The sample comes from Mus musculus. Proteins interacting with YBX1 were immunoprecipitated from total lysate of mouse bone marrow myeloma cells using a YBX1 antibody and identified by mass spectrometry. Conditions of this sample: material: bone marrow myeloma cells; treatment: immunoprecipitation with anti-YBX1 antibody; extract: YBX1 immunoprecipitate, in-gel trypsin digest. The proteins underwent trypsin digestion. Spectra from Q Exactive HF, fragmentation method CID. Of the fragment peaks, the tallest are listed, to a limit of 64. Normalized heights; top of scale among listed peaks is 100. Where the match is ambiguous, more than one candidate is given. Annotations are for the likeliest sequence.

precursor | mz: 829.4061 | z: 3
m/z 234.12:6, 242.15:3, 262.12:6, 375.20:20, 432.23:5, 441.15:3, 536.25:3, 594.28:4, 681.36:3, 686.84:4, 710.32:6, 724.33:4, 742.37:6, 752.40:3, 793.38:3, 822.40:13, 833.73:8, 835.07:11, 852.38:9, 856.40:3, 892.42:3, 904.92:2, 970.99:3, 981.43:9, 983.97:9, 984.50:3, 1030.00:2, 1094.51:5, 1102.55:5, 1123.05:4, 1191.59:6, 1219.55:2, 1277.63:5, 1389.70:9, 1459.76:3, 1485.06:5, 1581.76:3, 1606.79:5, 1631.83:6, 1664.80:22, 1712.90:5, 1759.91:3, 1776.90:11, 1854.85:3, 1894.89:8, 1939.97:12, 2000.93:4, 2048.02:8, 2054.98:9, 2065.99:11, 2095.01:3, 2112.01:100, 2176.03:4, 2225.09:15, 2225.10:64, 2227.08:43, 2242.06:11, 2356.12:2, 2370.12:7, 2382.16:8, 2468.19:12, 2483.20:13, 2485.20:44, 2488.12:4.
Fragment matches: y12 1459.76, y13 1606.79, y15 1776.90, y16 1939.97, y17 2054.98, y18 2112.01, y19 2225.09, y19(3+) 742.37, b2 262.12, b3 375.20, b4 432.23, b6 710.32, y15-CH4SO 1712.90, y18-CH4SO 2048.02, y18-NH3 2095.01, a2 234.12
Plausible peptides:
- NFIGDYIGM[Oxidation]EERPELQQFVGK, 90%
Mods: oxidation on M9
Error: +0.7 ppm
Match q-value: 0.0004
Source protein: Unconventional myosin-Ie (Myo1e, E9Q634)
Location: 740-760
Measured neutral mass: 2485.196 Da